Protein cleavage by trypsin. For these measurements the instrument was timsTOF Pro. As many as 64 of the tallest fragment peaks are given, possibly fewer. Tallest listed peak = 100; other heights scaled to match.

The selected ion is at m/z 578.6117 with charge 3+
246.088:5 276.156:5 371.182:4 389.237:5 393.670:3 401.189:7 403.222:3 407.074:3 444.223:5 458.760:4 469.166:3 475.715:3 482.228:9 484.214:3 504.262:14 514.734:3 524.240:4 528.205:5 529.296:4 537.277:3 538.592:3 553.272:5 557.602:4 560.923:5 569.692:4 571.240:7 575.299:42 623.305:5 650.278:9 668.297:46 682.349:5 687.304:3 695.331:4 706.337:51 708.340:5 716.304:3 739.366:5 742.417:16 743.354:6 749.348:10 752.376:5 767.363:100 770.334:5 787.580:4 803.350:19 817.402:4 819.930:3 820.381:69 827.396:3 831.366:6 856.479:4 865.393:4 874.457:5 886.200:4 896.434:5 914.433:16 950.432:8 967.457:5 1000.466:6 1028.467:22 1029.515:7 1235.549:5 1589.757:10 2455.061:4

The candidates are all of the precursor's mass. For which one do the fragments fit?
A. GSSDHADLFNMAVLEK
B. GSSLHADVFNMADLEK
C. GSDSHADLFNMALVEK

Choice B (GSSLHADVFNMADLEK). b and y ions that find a matching peak: 3 for A, 16 for B and 2 for C.

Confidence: 0.99
Explained peaks: 767.363 -> b(8) | 820.381 -> y(7) | 706.337 -> y(6) | 668.297 -> b(7) | 575.299 -> y(5) | 1028.467 -> b(10) | 803.350 -> y(7)-NH3 | 914.433 -> b(9) | 504.262 -> y(4) | 1589.757 -> y(14) | 749.348 -> b(8)-H2O | 482.228 -> b(5) | 650.278 -> b(7)-H2O | 950.432 -> y(8)-NH3 | 743.354 -> y(13)-NH3++ | 739.366 -> a(8) | 553.272 -> b(6) | 389.237 -> y(3) | 967.457 -> y(8) | 276.156 -> y(2) | 1235.549 -> y(11)-NH3 | 246.088 -> int. NM | 896.434 -> b(9)-H2O | 695.331 -> y(12)++ | 514.734 -> b(10)++ | 475.715 -> y(8)-NH3++